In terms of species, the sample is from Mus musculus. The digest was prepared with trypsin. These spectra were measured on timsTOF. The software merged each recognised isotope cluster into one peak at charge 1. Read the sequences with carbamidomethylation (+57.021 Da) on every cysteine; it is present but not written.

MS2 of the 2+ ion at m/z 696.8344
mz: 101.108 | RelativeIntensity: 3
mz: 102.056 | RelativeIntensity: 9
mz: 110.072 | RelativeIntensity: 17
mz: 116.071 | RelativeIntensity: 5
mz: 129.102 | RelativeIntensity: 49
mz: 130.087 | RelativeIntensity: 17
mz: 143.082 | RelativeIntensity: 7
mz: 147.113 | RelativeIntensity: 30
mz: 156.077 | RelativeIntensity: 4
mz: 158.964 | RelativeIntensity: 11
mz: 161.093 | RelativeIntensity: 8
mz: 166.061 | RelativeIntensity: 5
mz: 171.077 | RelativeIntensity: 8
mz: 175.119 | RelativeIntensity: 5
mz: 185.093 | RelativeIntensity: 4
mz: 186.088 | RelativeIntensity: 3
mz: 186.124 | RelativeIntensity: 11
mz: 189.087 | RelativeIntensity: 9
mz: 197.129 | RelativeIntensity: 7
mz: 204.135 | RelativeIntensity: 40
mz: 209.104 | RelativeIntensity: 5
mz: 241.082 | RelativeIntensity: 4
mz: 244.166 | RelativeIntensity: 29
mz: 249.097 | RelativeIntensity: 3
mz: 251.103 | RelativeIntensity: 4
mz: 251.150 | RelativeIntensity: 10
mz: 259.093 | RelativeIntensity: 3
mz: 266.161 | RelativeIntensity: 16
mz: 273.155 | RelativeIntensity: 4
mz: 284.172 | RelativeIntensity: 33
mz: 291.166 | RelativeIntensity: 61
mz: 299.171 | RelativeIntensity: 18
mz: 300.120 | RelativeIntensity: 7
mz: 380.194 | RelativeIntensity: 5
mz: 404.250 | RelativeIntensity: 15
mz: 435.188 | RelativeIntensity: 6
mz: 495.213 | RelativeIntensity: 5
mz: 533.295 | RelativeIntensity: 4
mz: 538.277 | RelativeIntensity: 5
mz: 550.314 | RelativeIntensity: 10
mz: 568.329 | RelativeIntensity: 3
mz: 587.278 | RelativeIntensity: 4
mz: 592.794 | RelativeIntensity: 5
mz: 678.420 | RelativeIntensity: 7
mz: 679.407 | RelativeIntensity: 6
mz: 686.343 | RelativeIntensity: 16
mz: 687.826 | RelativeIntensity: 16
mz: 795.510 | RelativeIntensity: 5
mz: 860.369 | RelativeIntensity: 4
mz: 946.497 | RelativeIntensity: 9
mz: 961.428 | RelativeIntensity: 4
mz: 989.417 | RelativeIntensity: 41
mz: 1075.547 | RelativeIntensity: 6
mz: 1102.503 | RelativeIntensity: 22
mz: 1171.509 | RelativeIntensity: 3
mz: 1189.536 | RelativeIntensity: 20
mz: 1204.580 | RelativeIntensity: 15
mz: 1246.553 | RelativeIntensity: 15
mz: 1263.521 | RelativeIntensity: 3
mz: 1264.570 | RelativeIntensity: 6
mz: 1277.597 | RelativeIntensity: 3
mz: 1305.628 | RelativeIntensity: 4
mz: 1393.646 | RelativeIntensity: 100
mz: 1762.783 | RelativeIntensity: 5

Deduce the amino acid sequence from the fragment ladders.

Converting the precursor at m/z 696.8344 (2+) to neutral mass gives 1391.654 Da.

y series (read from the C-terminus; start 19.018, water plus a proton):
y1 147.113: +128.095 = K
y2 204.135: +57.022 = G
y3 291.166: +87.031 = S
y4 404.250: +113.084 = L/I
y5 533.295: +129.045 = E
y 946.497: +413.202 = residues left unassigned
y 1075.547: +129.050 = E
y 1204.580: +129.033 = E
y 1305.628: +101.048 = T
Last y ion to MH+: 87.03 = S

Stepping through the b ions from the N-terminus, beginning from a proton (1.007):
b2 189.087: +188.080 = possibly G + M, or S + T (order not shown)
b 860.369: +671.282 = residues left unassigned
b 989.417: +129.048 = E
b 1102.503: +113.086 = L/I
b 1189.536: +87.033 = S
b 1246.553: +57.017 = G
Step from the final b ion to the whole peptide (MH+ - H2O): 128.10 = K

From these steps alone: STEE[gap 413.202]ELSGK. Mass does not tell L from I, so L stands for either.

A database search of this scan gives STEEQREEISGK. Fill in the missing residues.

- QRE: calculated 413.202, observed 413.202
Whole peptide: calculated 1391.653 Da, measured 1391.654.

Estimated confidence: almost certain
Peak assignments: y3 = 291.166 | y1-H2O = 129.102 | b8 = 989.417 | y2 = 204.135 | y1 = 147.113 | b9 = 1102.503 | b10 = 1189.536 | y1-NH3 = 130.087 | p-H2O++ = 687.826 | y10 = 1204.580 | b11 = 1246.553 | y4 = 404.250 | y2-H2O = 186.124 | imm(E) = 102.056 | b2 = 189.087 | y8 = 946.497 | b2-H2O = 171.077 | a2 = 161.093 | b3-H2O = 300.120 | y9 = 1075.547 | y9++ = 538.277 | b8++ = 495.213 | y11 = 1305.628 | b7 = 860.369 | y3-H2O = 273.155 | y5 = 533.295 | a8 = 961.428 | int(EE-H2O) = 241.082 | imm(K) = 101.108 | int(EE) = 259.093